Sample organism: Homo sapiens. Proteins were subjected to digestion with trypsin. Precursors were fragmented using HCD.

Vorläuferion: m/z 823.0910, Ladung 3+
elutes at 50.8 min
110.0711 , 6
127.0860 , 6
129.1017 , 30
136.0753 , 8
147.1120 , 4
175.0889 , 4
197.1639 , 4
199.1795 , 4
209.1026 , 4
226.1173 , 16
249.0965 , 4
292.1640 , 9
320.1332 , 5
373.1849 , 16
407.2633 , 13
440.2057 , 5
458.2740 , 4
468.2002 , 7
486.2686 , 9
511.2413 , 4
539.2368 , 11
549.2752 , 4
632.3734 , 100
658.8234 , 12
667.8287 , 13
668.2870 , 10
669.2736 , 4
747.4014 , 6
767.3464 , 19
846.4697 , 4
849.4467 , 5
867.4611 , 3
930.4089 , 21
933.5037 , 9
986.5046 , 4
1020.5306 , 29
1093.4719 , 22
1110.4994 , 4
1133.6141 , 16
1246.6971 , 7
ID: AMQHAEVYYKLISSVDPQFLK
Posterior probability: 0.99
Modified residues: none; Formula: C114H175N27O32S; Calculated mass: 2466.2617 Da; Mass error: -4.3 ppm; Bond coverage: 14 of 20; Measured neutral mass: 2466.251 Da
Fragment assignments:
110.0711 , 6 immonium H
127.0860 , 6 ?
129.1017 , 30 y1-H2O
136.0753 , 8 immonium Y
147.1120 , 4 y1
175.0889 , 4 a2
197.1639 , 4 ?
199.1795 , 4 ?
209.1026 , 4 HA internal
226.1173 , 16 PQ internal
249.0965 , 4 ?
292.1640 , 9 YK internal
320.1332 , 5 ?
373.1849 , 16 PQF internal
407.2633 , 13 y3
440.2057 , 5 a4
458.2740 , 4 ?
468.2002 , 7 b4
486.2686 , 9 PQFL internal
511.2413 , 4 a5
539.2368 , 11 b5
549.2752 , 4 ?
632.3734 , 100 y5
658.8234 , 12 b11-H2O++
667.8287 , 13 b11++
668.2870 , 10 ?
669.2736 , 4 ?
747.4014 , 6 y6
767.3464 , 19 b7
846.4697 , 4 y7
849.4467 , 5 ?
867.4611 , 3 ?
930.4089 , 21 b8
933.5037 , 9 y8
986.5046 , 4 ?
1020.5306 , 29 y9
1093.4719 , 22 b9
1110.4994 , 4 ?
1133.6141 , 16 y10
1246.6971 , 7 y11